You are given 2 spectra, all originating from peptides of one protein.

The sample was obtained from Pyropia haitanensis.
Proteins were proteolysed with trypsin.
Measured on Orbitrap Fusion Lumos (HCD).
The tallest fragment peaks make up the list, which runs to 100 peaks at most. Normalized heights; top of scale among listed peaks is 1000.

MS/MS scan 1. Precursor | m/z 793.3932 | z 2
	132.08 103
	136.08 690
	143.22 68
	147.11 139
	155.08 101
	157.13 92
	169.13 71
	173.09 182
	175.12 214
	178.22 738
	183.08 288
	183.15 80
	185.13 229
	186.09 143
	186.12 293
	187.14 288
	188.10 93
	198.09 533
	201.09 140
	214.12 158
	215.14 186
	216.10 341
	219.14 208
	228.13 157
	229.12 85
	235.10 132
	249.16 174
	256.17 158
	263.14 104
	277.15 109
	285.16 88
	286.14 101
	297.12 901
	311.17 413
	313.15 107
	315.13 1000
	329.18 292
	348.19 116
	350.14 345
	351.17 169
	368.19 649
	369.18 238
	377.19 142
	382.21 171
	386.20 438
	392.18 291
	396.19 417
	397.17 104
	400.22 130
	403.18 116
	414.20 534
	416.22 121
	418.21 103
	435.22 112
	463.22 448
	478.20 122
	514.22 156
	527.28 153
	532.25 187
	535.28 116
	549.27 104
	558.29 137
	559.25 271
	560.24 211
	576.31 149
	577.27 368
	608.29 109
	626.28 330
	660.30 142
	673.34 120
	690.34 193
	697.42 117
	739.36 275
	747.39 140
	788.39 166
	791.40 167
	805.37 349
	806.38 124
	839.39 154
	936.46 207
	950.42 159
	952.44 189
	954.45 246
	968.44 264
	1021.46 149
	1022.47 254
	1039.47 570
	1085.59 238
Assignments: y(2) (219.14), b(2) (201.09), b(3) (315.13), b(4) (414.20), b(5) (577.27), b(6) (690.34), b(7) (805.37), b(8) (968.44), b(9) (1039.47), b(2)-H2O (183.08), b(3)-H2O (297.12), b(4)-H2O (396.19), b(4)-NH3 (397.17), b(5)-H2O (559.25), b(5)-NH3 (560.24), b(6)-NH3 (673.34), b(8)-H2O (950.42), b(9)-H2O (1021.46), b(9)-NH3 (1022.47), a(2) (173.09), a(4) (386.20), a(5) (549.27), int INT-H2O (311.17), int INT (329.18), int DYA (350.14), int NVY (377.19), int YLD (392.18), int AINT (400.22), int LDYA (463.22), imm Y (136.08)
Leading candidate: EANVYLDYAINTLS
Confidence: 99%

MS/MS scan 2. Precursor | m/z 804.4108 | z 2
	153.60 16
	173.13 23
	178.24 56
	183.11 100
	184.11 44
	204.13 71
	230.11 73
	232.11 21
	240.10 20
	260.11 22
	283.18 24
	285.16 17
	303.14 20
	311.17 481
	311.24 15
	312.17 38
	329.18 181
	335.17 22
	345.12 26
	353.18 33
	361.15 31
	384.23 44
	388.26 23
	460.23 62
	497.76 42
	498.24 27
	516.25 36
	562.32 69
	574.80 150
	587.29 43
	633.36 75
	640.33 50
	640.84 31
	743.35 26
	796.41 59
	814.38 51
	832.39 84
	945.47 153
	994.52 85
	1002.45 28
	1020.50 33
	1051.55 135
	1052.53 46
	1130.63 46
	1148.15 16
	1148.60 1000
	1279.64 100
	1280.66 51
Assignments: y(2) (204.13), y(4) (388.26), y(6) (562.32), y(7) (633.36), y(10) (994.52), y(10)^2 (497.76), y(11) (1051.55), y(12) (1148.60), y(12)^2 (574.80), y(13) (1279.64), y(13)^2 (640.33), b(3) (329.18), b(4) (460.23), b(2)-H2O (183.11), b(3)-H2O (311.17), a(2) (173.13), int TQ (230.11), int QM-CO (232.11), int QM (260.11), int PGPT (353.18), int PGPTY (516.25), int PGPTYA (587.29)
Leading candidate: VTQMPGPTYASSAIGK
Confidence: 99%

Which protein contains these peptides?
C-phycocyanin alpha chain (cpcA, Q1XDA9, Pyropia yezoensis).

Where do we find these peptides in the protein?
VTQMPGPTYASSAIGK (66-81), EANVYLDYAINTLS (149-162).

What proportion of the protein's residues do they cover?
covered=30; length=162 residues; coverage=19%